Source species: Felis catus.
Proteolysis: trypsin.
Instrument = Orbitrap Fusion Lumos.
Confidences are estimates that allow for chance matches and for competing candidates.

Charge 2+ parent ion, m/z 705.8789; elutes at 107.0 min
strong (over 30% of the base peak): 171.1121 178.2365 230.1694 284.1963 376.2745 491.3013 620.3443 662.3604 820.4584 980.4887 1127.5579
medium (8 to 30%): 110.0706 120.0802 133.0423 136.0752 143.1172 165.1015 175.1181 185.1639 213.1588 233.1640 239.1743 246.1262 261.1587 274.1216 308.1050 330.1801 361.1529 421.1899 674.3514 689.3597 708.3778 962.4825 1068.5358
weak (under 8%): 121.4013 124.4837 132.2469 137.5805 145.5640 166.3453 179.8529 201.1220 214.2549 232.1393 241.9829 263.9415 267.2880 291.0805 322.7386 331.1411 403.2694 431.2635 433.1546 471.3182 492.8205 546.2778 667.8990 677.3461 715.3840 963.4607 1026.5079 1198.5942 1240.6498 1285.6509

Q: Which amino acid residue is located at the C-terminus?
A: K = lysine.

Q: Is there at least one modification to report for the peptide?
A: Yes, report carbamidomethylation on C5 and a TMT 6/10/11-plex tag on K10.

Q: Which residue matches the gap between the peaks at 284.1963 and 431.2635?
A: Between the peaks lies a gap of 147.0672, matching phenylalanine (F), for which the residue mass is 147.0684.

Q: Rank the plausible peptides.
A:
  AVLFC(cam)LSEDK(tmt) [very strong]

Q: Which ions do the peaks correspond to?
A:
m/z 820.4584: y5
m/z 980.4887: y6
m/z 376.2745: y1
m/z 171.1121: b2
m/z 230.1694: cleaved tag
m/z 620.3443: y3
m/z 1127.5579: y7
m/z 284.1963: b3
m/z 491.3013: y2
m/z 143.1172: a2
m/z 185.1639: internal VL-CO
m/z 120.0802: immonium F
m/z 308.1050: internal FC(cam)
m/z 213.1588: internal VL
m/z 246.1262: internal C(cam)L-CO
m/z 421.1899: internal LFC(cam)
m/z 233.1640: internal LF-CO
m/z 133.0423: immonium C(cam)
m/z 962.4825: y6-H2O
m/z 261.1587: internal LF
m/z 274.1216: internal C(cam)L
m/z 361.1529: internal C(cam)LS
m/z 689.3597: y4-H2O
m/z 403.2694: a4
m/z 963.4607: y6-NH3
m/z 431.2635: b4
m/z 1240.6498: y8
m/z 201.1220: internal LS

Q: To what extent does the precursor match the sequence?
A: Error in ppm: +0.4 (calculated m/z 705.8786).

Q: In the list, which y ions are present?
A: y1, y2, y3, y5, y6, y7 and y8.

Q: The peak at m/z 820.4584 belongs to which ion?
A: The ion observed at m/z 820.4584 is y5. It represents the last 5 residues (LSEDK), charge 1+.

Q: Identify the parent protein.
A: ADF-H domain-containing protein (MANF, A0ABI7ZQ15), residues 79 to 88.